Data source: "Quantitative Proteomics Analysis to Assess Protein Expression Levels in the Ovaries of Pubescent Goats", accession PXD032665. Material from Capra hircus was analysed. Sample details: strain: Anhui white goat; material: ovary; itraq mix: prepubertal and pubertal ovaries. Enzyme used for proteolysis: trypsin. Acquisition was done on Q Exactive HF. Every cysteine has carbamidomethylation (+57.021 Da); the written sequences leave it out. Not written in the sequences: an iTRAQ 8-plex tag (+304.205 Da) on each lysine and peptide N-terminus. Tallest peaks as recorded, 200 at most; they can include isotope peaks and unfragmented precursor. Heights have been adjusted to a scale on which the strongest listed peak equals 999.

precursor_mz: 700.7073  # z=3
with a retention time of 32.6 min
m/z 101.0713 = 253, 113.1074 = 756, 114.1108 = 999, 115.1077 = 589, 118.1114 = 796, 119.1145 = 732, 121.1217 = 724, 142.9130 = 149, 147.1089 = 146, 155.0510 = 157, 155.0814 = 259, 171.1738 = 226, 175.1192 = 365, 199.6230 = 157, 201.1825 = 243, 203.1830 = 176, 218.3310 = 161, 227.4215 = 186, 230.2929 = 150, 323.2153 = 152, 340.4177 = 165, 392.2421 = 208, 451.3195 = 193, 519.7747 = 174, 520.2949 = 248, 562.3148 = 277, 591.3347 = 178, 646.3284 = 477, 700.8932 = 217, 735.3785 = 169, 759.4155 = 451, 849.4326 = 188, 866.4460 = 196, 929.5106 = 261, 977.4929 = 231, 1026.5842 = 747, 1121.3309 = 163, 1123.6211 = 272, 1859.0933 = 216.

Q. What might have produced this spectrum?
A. SQASGNQPPGILGQAGSAR - firm, 99%

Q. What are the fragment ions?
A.
* 114.1108 = tag reporter
* 118.1114 = tag reporter
* 113.1074 = tag reporter
* 1026.5842 = y11
* 119.1145 = tag reporter
* 121.1217 = tag reporter
* 115.1077 = tag reporter
* 646.3284 = y7
* 759.4155 = y8
* 175.1192 = y1
* 562.3148 = y12 2+
* 1123.6211 = y12
* 929.5106 = y10
* 155.0814 = int(PG)
* 101.0713 = Imm-Q
* 520.2949 = b2
* 977.4929 = b7
* 392.2421 = b1
* 849.4326 = b6
* 591.3347 = b3
* 735.3785 = b5

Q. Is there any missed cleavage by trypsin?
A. There are none.